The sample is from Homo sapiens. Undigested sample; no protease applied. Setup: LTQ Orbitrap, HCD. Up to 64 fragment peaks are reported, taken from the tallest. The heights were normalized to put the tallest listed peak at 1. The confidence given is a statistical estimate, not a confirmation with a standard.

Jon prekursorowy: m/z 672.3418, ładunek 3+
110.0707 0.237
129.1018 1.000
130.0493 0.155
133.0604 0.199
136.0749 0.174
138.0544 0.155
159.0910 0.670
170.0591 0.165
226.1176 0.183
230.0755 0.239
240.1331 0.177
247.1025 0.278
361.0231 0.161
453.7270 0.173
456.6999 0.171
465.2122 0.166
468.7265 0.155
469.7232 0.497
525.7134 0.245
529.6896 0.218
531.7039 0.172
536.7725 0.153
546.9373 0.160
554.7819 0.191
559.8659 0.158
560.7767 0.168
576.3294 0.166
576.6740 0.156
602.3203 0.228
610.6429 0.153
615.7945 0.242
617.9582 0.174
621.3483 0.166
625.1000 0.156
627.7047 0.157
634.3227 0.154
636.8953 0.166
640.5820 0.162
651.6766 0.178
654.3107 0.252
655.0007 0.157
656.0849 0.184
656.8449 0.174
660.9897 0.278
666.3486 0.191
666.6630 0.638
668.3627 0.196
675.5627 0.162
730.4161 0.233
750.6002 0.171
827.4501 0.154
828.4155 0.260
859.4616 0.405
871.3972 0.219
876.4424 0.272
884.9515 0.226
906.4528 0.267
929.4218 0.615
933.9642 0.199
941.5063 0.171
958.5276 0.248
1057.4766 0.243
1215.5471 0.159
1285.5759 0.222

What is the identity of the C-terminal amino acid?
Asparagine, N.

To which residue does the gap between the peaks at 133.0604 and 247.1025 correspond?
Peak-to-peak difference 114.0421; matches asparagine (N), residue mass 114.0429.

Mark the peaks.
y1 133.0604
Imm-W 159.0910
y2-NH3 230.0755
y2 247.1025
b7-NH3^2 456.6999
b7^2 465.2122
y5 602.3203
precursor-NH3^3 666.6630
y6 730.4161
b13^2 828.4155
y7 859.4616
b14-NH3^2 876.4424
b14^2 884.9515
y15-NH3^2 906.4528
b7 929.4218
y8-NH3 941.5063
y8 958.5276
b8 1057.4766
b10 1285.5759

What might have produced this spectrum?
WNQRQSEQVEKNKINN
Assignment confidence: 99%

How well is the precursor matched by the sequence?
The computed m/z is 672.3400; the error is therefore +2.7 ppm.

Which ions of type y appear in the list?
y1, y2, y5, y6, y7 and y8.

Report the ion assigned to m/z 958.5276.
The ion observed at m/z 958.5276 is y8. It represents the last 8 residues (VEKNKINN), charge 1+.